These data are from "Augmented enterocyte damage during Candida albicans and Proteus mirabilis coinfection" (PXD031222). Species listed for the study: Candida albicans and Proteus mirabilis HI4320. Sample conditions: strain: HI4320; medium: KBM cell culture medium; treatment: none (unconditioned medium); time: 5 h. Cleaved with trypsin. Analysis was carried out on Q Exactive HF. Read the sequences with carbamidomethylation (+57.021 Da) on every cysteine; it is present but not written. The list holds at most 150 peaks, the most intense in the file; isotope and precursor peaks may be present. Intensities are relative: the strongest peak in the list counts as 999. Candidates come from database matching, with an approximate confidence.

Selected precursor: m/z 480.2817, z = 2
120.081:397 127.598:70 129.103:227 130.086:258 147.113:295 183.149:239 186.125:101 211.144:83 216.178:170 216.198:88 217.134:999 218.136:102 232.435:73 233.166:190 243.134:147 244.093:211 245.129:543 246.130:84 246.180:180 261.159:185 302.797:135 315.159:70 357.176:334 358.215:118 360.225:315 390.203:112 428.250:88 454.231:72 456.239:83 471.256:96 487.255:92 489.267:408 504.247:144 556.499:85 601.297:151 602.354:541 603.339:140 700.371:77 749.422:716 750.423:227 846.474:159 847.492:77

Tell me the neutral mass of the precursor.
958.549 Da, obtained as 2 × (m/z − 1.00728).

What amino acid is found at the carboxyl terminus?
Lysine (K)

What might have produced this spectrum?
IPFIENVK (prob. 99%)

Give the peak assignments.
147.113 [y1], 246.180 [y2], 360.225 [y3], 489.267 [y4], 602.354 [y5], 749.422 [y6], 846.474 [y7], 211.144 [b2], 358.215 [b3], 129.103 [y1-H2O], 130.086 [y1-NH3], 471.256 [y4-H2O], 183.149 [a2], 217.134 [int PF-CO], 233.166 [int FI-CO], 243.134 [int IE], 244.093 [int EN], 245.129 [int PF], 261.159 [int FI], 357.176 [int IEN], 390.203 [int FIE], 487.255 [int PFIE], 504.247 [int FIEN], 601.297 [int PFIEN], 700.371 [int PFIENV], 120.081 [imm(F)], 218.136 [int PF-CO isotope], 246.130 [int PF isotope], 750.423 [y6 isotope]

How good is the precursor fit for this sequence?
theoretical_mz=480.2817; error=+0.1 ppm.

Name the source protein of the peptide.
Protein HflC (hflC, B4F269, Proteus mirabilis), residues 56 to 63.

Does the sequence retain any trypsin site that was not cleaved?
No missed sites.